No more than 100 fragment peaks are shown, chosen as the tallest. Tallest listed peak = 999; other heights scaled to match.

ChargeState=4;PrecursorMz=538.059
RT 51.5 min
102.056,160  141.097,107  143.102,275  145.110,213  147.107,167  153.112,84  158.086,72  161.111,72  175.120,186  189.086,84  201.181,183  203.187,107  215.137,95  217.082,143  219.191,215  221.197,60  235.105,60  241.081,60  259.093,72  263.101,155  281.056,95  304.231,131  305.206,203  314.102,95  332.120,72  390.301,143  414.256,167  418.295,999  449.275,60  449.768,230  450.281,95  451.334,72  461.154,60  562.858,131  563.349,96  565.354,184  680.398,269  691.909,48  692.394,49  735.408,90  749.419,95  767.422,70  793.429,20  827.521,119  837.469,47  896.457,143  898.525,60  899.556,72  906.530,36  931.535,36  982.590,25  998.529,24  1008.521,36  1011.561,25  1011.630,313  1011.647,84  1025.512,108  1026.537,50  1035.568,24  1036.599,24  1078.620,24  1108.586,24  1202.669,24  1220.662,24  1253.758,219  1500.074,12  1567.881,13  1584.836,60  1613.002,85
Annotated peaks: 418.30: b1; 1011.63: y6; 680.40: b3; 449.77: y5^2; 1253.76: y8; 175.12: y1; 565.35: b2; 414.26: y4^2; 102.06: E immonium; 263.10: internal FD; 217.08: internal SE; 390.30: a1; 896.46: b5; 562.86: y7^2; 1025.51: b6; 749.42: b4-18; 735.41: y10^2; 189.09: internal SE-28; 259.09: internal EE; 767.42: b4; 235.11: internal FD-28; 241.08: internal EE-18; 461.15: internal DSEE; 898.53: y5; 1584.84: y11; 691.91: y9^2
Peptide call: [+304.2054]-IFDSEEILAGYK[+304.2054]R, 99%
Modified residues: an iTRAQ 8-plex tag on the N-terminus and an iTRAQ 8-plex tag on K12
Formula: C84[13C]14H157N23[15N]2O28
Theoretical neutral mass: 2148.2040 Da
Bond coverage: 10 of 12
Protein match: Asparagine--tRNA ligase, cytoplasmic (NARS1, O43776)
Residues: 479-491

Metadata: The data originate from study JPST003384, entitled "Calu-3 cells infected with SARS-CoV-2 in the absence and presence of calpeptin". The sample was prepared from Homo sapiens. Conditions of this sample: strain: Calu-3; material: cells. The protease used was trypsin. Data were collected on TripleTOF 5600.